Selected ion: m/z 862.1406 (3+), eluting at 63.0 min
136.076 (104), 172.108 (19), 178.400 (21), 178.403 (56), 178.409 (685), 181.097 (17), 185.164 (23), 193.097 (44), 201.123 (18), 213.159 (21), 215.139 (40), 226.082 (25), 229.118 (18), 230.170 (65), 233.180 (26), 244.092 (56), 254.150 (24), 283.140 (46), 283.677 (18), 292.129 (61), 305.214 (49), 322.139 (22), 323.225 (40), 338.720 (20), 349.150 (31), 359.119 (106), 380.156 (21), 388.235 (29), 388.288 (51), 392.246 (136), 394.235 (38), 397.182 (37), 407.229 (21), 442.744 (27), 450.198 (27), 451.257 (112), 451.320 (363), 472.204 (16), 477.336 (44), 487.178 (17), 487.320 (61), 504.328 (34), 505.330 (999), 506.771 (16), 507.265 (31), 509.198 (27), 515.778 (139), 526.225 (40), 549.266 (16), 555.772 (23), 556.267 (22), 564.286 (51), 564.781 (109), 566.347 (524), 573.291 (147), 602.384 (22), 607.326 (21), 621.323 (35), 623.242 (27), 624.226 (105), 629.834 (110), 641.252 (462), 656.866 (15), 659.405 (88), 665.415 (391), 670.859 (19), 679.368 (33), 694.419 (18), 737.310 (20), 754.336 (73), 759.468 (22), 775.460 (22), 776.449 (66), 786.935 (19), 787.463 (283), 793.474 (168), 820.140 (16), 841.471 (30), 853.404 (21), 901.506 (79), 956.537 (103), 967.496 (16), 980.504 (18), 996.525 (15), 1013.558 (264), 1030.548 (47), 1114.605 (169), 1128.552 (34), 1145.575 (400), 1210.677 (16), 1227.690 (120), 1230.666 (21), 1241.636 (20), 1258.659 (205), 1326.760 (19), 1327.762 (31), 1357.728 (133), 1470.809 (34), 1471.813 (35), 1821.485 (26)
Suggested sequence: [TMTpro]-SLPGQNEDLVLTGYQVDK[TMTpro]
P(correct): 0.99
Next best: none
Modifications: a TMTpro tag on the N-terminus and a TMTpro tag on K18
Formula: C102[13C]14H188N24[15N]4O37
Calculated monoisotopic mass: 2583.4041 Da
Precursor error: -1.6 ppm
Intensity explained: 71%
Protein match: Cystatin-A (CSTA, P01040)
Position in protein: 72-89
Taxon: Homo sapiens
Fragment matches: 451.320 y(1); 566.347 y(2); 283.677 y(2) 2+; 665.415 y(3); 793.474 y(4); 956.537 y(5); 1013.558 y(6); 1114.605 y(7); 1227.690 y(8); 1326.760 y(9); 392.246 b(1); 505.330 b(2); 602.384 b(3); 659.405 b(4); 787.463 b(5); 901.506 b(6); 1030.548 b(7); 1145.575 b(8); 1258.659 b(9); 1357.728 b(10); 1470.809 b(11); 775.460 y(4)-H2O; 776.449 y(4)-NH3; 388.235 y(4)-H2O 2+; 996.525 y(6)-NH3; 487.320 b(2)-H2O; 1128.552 b(8)-NH3; 1241.636 b(9)-NH3; 477.336 a(2); 759.468 a(5); 1230.666 a(9); 185.164 int. LV-CO; 201.123 int. DL-CO; 213.159 int. LV; 215.139 int. LT; 226.082 int. NE-H2O; 229.118 int. DL; 244.092 int. NE; 283.140 int. PGQ; 292.129 int. YQ; 322.139 int. TGY; 349.150 int. GYQ; 359.119 int. NED; 397.182 int. PGQN; 450.198 int. TGYQ; 472.204 int. NEDL; 487.178 int. QNED; 526.225 int. PGQNE; 641.252 int. PGQNED; 136.076 immonium Y; 305.214 whole tag; 1471.813 b(11) 13C

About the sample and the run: The material is from Homo sapiens. Sample details: strain: HCT116; material: cell lysate; extract: soluble fraction after 48-58 °C heat gradient; multiplexed treatments: water control, O-acetyl-ADP-ribose, ADP-ribose, nicotinamide, NAD, AMP (1 mM each). Enzyme used for proteolysis: trypsin. The instrument was Orbitrap Fusion Lumos, and the fragmentation method was HCD.